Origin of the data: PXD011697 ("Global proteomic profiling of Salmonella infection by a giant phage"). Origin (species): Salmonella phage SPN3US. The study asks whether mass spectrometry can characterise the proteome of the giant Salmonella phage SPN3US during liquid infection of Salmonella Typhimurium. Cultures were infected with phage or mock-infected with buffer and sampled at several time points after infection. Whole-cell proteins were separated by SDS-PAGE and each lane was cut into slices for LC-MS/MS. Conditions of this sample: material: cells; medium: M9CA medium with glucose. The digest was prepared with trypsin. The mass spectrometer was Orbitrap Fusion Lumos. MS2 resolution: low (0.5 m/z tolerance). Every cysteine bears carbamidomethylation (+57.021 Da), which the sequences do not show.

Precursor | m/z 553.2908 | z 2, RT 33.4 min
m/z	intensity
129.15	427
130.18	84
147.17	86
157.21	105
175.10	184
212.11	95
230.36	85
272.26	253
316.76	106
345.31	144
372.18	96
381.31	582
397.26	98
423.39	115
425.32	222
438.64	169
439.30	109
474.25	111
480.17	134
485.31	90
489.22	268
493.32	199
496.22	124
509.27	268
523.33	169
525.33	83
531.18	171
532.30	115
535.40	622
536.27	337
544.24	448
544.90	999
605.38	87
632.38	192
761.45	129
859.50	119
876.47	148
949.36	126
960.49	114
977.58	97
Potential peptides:
1) KTDEFGRPR | 99%
Molecular formula: C47H76N16O15; Cleavages seen: 7 of 8; Protein: Putative DNA-directed RNA polymerase beta subunit 5 (SPN3US_0241, G5DEY4); Protein positions: 15-23; Order taken from the database: G6-R7
Peaks accounted for: y6²⁺ (381.31) | p-H2O²⁺ (544.24) | y8²⁺ (489.22) | y2 (272.26) | y5 (632.38) | y1 (175.10) | y7 (876.47) | b3 (345.31) | y6 (761.45) | y8-NH3 (960.49) | b4 (474.25) | y5²⁺ (316.76) | y1-H2O (157.21) | y8 (977.58) | b2-H2O (212.11) | y4 (485.31)